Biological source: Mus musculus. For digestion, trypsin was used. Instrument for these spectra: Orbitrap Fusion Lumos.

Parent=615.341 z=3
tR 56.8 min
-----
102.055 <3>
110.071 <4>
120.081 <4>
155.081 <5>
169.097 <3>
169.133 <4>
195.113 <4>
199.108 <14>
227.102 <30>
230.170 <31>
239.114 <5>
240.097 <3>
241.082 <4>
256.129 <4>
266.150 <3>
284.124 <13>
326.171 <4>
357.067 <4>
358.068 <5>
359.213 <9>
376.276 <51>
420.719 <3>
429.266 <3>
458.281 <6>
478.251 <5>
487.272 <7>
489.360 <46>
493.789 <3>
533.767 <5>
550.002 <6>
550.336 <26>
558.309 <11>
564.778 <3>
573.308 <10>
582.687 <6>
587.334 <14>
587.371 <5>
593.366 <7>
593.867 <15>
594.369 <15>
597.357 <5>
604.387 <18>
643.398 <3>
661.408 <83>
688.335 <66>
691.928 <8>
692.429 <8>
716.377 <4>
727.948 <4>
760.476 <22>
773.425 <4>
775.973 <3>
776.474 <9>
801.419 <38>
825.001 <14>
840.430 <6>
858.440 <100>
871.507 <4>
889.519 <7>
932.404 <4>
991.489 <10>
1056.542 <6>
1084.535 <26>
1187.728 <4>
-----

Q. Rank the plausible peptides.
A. [+229.1629]-EVDDLGPEVGDIK[+229.1629] [high]

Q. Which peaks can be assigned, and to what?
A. y1 +K[+229.1629] 376.276; y2 +I 489.360; y3 +D 604.387; y4 +G 661.408; y5 +V 760.476; y6 +E 889.519; y7^2 +P 493.789; b1 +[+229.1629]-E 359.213; b2 +V 458.281; b3 +D 573.308; b4 +D 688.335; b5 +L 801.419; b6 +G 858.440; b8 +PE 1084.535; y4-H2O 643.398; y6-H2O 871.507; b6-H2O 840.430; a5 773.425; a8 1056.542; internal-GP 155.081; internal-PE-CO 199.108; internal-PE 227.102; internal-GPE 284.124; internal-PEV 326.171; immonium E 102.055; whole tag 230.170

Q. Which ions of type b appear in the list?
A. b1, b2, b3, b4, b5, b6 and b8.